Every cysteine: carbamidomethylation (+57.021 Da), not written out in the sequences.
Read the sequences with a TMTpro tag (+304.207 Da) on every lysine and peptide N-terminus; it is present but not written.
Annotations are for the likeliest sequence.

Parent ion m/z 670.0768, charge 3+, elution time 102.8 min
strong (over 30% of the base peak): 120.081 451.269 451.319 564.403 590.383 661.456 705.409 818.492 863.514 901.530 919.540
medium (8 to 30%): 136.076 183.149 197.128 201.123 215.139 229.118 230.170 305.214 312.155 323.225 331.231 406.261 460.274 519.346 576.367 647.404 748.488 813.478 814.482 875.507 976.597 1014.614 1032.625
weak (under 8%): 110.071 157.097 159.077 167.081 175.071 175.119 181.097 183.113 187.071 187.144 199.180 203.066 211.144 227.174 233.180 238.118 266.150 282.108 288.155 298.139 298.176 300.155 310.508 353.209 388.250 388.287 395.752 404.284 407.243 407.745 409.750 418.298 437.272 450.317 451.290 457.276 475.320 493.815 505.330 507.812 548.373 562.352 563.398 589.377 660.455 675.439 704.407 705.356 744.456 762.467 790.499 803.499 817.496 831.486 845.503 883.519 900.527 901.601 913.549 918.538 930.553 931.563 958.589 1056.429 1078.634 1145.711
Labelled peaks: 451.319 is y1 +K; 564.403 is y2 +I; 661.456 is y3 +P; 331.231 is y3²⁺; 748.488 is y4 +S; 863.514 is y5 +D; 976.597 is y6 +L; 406.261 is b1 +T; 519.346 is b2 +L; 590.383 is b3 +A; 705.409 is b4 +D; 818.492 is b5 +L; 919.540 is b6 +T; 1032.625 is b7 +L; 1145.711 is b8 +L; 845.503 is y5-H2O; 958.589 is y6-H2O; 901.530 is b6-H2O; 1014.614 is b7-H2O; 790.499 is a5; 159.077 is internal-AD-CO; 175.071 is internal-DS-CO; 183.149 is internal-PI-CO; 187.071 is internal-AD; 187.144 is internal-LT-CO; 197.128 is internal-LT-H2O; 199.180 is internal-LL-CO; 201.123 is internal-DL-CO; 203.066 is internal-DS; 211.144 is internal-PI; 215.139 is internal-LT; 227.174 is internal-LL; 229.118 is internal-DL; 298.176 is internal-SPI; 300.155 is internal-LAD; 305.214 is intact tag
Candidates, best first:
1. TLADLTLLDSPIK (99%)
Calculated mass: 2007.2113 Da
Error: -1.4 ppm
Source protein: Apolipoprotein B-100 (APOB, P04114)
Residues: 2013-2025
Taxon: Homo sapiens
Stretches of unproven order: none

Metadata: Organism: Homo sapiens. Protease: trypsin. Fragmentation by HCD; spectra measured on Orbitrap Exploris 480.